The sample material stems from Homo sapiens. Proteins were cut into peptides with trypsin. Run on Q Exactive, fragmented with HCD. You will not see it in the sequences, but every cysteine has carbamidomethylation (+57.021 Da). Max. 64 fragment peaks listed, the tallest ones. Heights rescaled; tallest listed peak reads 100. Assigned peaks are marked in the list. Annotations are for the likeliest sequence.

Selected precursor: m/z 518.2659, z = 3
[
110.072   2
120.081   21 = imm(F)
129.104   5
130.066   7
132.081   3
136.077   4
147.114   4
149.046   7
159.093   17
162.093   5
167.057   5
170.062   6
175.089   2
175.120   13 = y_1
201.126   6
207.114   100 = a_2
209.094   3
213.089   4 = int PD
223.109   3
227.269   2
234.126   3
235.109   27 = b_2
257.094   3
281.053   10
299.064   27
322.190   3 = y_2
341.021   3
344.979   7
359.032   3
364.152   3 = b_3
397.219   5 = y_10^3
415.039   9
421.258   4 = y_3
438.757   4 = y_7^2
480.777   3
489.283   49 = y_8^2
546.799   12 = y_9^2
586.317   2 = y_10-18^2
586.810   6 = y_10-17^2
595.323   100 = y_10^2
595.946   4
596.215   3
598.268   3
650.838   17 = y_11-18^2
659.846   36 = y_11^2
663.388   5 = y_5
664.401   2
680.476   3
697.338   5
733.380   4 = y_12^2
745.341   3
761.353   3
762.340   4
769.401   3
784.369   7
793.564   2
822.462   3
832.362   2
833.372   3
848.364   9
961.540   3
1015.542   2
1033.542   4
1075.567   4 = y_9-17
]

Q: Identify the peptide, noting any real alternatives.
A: {"SFQ(deam)PDTGRIEVFR": "firm"}